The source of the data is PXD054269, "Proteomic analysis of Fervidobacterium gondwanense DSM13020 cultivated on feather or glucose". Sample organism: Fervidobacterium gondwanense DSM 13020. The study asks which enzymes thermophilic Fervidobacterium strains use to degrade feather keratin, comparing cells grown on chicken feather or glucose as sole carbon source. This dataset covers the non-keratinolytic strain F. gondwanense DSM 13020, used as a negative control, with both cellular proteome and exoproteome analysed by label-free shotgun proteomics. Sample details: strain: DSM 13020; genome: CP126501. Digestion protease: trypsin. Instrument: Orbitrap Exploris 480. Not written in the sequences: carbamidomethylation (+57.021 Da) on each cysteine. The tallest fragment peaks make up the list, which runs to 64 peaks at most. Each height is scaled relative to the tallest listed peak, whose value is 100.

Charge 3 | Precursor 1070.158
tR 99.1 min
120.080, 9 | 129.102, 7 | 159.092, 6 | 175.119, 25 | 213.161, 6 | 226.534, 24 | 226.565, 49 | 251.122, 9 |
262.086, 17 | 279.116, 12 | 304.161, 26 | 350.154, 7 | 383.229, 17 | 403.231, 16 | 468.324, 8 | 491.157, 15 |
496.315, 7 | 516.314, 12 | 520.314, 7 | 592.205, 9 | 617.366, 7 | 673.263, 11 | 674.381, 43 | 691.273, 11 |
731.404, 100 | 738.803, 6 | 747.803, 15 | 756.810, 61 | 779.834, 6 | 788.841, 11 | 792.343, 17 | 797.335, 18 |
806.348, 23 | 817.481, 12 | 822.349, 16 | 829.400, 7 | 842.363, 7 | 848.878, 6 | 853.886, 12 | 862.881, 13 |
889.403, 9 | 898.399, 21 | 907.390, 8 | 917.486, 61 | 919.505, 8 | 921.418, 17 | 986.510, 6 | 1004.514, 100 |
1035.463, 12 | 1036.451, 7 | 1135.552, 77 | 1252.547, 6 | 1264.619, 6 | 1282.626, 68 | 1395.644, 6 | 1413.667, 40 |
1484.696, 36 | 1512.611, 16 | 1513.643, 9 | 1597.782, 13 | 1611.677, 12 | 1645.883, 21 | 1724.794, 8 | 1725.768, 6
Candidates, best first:
#1 TCNDTVSKETSSSDVIAMFMSWGGTLVER (confident)
Modified residues: only the fixed ones; Molecular formula: C134H214N36O49S3; Calculated mass: 3207.4523 Da; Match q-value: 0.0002; Protein: Peptide/nickel transport system substrate-binding protein (SAMN02745226_00411, A0A1M7S0N2); Protein's organism: Fervidobacterium gondwanense
Annotation:
120.080, 9 = F immonium | 129.102, 7 = unknown | 159.092, 6 = W immonium | 175.119, 25 = y1 | 213.161, 6 = internal-VI | 226.534, 24 = unknown | 226.565, 49 = unknown | 251.122, 9 = internal-MF-CO |
262.086, 17 = b2 | 279.116, 12 = internal-MF | 304.161, 26 = y2 | 350.154, 7 = internal-AMF | 383.229, 17 = unknown | 403.231, 16 = y3 | 468.324, 8 = unknown | 491.157, 15 = b4 |
496.315, 7 = unknown | 516.314, 12 = y4 | 520.314, 7 = unknown | 592.205, 9 = b5 | 617.366, 7 = y5 | 673.263, 11 = b6-H2O | 674.381, 43 = y6 | 691.273, 11 = b6 |
731.404, 100 = y7 | 738.803, 6 = unknown | 747.803, 15 = b14-H2O²⁺ | 756.810, 61 = b14²⁺ | 779.834, 6 = unknown | 788.841, 11 = unknown | 792.343, 17 = unknown | 797.335, 18 = b15-H2O²⁺ |
806.348, 23 = b15²⁺ | 817.481, 12 = unknown | 822.349, 16 = unknown | 829.400, 7 = unknown | 842.363, 7 = unknown | 848.878, 6 = unknown | 853.886, 12 = b16-H2O²⁺ | 862.881, 13 = b16²⁺ |
889.403, 9 = b17-H2O²⁺ | 898.399, 21 = b17²⁺ | 907.390, 8 = unknown | 917.486, 61 = y8 | 919.505, 8 = unknown | 921.418, 17 = unknown | 986.510, 6 = y9-H2O | 1004.514, 100 = y9 |
1035.463, 12 = unknown | 1036.451, 7 = unknown | 1135.552, 77 = y10 | 1252.547, 6 = unknown | 1264.619, 6 = y11-H2O | 1282.626, 68 = y11 | 1395.644, 6 = y12-H2O | 1413.667, 40 = y12 |
1484.696, 36 = y13 | 1512.611, 16 = b14 | 1513.643, 9 = unknown | 1597.782, 13 = y14 | 1611.677, 12 = b15 | 1645.883, 21 = unknown | 1724.794, 8 = b16 | 1725.768, 6 = unknown
Probably co-isolated: IPTALPEGLLGFDPSLPLYK, 2+, precursor 1071.10. Ions: b4 383.229, b5 496.315, y4 520.314, y7 817.481, y15 1645.883